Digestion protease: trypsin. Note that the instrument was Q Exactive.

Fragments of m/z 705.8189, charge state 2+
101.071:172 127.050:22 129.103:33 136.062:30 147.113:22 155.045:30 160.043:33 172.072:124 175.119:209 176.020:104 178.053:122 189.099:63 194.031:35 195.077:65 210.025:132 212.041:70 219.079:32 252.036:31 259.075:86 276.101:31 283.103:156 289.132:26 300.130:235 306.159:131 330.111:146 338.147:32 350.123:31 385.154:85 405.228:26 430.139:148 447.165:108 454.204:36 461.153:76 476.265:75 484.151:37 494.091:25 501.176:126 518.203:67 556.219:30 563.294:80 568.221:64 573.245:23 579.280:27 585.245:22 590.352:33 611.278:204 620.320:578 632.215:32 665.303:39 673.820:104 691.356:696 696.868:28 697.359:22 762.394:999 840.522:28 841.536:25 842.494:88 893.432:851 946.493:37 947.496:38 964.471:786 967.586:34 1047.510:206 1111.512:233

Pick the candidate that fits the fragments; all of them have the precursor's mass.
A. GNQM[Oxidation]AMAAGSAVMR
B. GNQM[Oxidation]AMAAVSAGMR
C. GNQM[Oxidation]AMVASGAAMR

Choice A (GNQM[Oxidation]AMAAGSAVMR).

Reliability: secure, 99%
Ions assigned:
762.394 → y8
893.432 → y9
964.471 → y10
691.356 → y7
620.320 → y6
300.130 → b3
1111.512 → y11
175.119 → y1
1047.510 → y11-CH4SO
611.278 → y12-H2O²⁺
101.071 → Q immonium
283.103 → b3-NH3
430.139 → b4-NH3
306.159 → y2
501.176 → b5-NH3
172.072 → b2
447.165 → b4
673.820 → prec-CH4SO²⁺
563.294 → y5
476.265 → y4
518.203 → b5
454.204 → b5-CH4SO
219.079 → int. M[Oxidation]A
632.215 → b6-NH3
276.101 → int. QM[Oxidation]
350.123 → int. M[Oxidation]AM
155.045 → b2-NH3
289.132 → y2-NH3
405.228 → y3
585.245 → b6-CH4SO